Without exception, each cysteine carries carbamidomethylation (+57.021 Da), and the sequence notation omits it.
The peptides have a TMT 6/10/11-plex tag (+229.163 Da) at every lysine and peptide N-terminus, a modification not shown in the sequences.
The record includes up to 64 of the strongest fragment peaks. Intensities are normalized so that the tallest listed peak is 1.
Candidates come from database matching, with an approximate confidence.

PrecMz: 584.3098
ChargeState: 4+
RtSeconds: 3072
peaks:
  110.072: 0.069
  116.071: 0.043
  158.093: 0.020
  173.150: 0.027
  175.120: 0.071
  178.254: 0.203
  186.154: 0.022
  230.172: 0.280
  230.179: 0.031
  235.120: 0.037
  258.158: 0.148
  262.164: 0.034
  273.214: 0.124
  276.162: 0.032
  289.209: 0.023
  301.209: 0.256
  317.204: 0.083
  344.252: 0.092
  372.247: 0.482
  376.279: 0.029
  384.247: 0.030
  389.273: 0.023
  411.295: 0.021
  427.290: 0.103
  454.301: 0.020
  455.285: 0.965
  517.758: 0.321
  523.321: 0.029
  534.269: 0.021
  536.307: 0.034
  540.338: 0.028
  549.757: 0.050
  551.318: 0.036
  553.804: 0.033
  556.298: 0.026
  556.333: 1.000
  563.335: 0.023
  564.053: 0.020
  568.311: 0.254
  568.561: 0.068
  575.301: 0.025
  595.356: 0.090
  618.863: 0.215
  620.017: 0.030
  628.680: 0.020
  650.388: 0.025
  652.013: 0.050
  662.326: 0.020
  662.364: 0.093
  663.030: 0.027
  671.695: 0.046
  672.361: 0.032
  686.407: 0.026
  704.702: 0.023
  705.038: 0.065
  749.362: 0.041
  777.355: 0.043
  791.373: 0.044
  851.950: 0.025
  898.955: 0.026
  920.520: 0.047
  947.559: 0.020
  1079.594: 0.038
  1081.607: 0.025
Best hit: SPHVNKDSREQFEM[+15.9949]R
Certainty: 0.90
Theoretical neutral mass: 2333.1952 Da | Share of listed intensity explained: 30% | Cleavages seen: 7 of 14 | Protein match: Small ribosomal subunit protein uS10 (rpsJ, B8G1W5) | Protein positions: 54-68 | Species: Desulfitobacterium hafniense
Ions assigned:
y8-CH4SO 2+: 517.758
intact tag: 230.172
prec-CH4SO 4+: 568.311
b7 2+: 618.863
y2-CH4SO: 258.158
b1: 317.204
y1: 175.120
imm H: 110.072
prec-CH4SO 4+ 13C: 568.561
y8 2+: 549.757
b13 3+: 671.695
y6-CH4SO: 791.373
b3: 551.318
b3 2+: 276.162
a3: 523.321
b4: 650.388
a1: 289.209
y4-CH4SO: 534.269
y5-CH4SO: 662.326
b12 3+: 628.680
y1-NH3: 158.093

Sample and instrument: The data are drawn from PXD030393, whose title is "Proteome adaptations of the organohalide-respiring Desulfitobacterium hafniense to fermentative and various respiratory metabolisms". The sample under study is from Desulfitobacterium hafniense DCB-2. The sample was digested using trypsin. The instrument was Orbitrap Fusion Lumos, and the fragmentation method was HCD.